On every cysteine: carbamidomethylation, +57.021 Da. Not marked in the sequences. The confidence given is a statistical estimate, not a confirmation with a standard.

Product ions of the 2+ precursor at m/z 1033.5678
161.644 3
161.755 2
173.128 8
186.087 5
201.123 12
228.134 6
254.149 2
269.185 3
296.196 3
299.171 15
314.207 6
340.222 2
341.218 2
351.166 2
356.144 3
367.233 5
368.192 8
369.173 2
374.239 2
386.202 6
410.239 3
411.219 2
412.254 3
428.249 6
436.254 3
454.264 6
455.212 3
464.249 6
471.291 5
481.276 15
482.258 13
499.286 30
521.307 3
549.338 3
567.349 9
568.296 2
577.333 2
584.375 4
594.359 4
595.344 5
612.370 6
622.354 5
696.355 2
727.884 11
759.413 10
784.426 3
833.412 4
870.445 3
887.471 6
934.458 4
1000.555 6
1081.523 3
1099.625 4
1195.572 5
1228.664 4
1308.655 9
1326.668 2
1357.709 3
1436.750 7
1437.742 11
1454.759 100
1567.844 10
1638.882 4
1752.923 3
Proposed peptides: {"SLLNALPEEVIQHTFNLK": "99%"}
PTMs: none; Formula: C94H152N24O28; Precursor error: +0.1 ppm; Explained intensity: 79%; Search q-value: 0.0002
Labelled peaks: 1454.759 [y12]; 499.286 [b5]; 481.276 [b5-H2O]; 299.171 [LNA internal]; 482.258 [b5-NH3]; 201.123 [b2]; 1437.742 [y12-NH3]; 727.884 [y12++]; 1567.844 [y13]; 759.413 [y6]; 173.128 [a2]; 1436.750 [y12-H2O]; 1000.555 [y8]; 887.471 [y7]; 612.370 [b6]; 228.134 [LN internal]; 428.249 [b4]; 314.207 [b3]; 595.344 [b6-NH3]; 471.291 [a5]; 622.354 [y5]; 186.087 [NA internal]; 584.375 [a6]; 1099.625 [y9]; 1228.664 [y10]; 1638.882 [y14]; 594.359 [b6-H2O]; 455.212 [PEEV internal]; 784.426 [y13++]; 870.445 [y7-NH3]; 356.144 [PEE internal]; 1357.709 [y11]; 412.254 [LLNA internal]; 296.196 [b3-H2O]; 1752.923 [y15]; 410.239 [b4-H2O]; 521.307 [y4]; 374.239 [y3]; 696.355 [PEEVIQ internal]; 568.296 [PEEVI internal]; 411.219 [b4-NH3]; 341.218 [LLN internal]

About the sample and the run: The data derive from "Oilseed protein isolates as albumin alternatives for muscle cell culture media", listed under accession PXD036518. Peptides were generated by digestion with trypsin. Spectra were recorded on Orbitrap Exploris 480 using HCD fragmentation.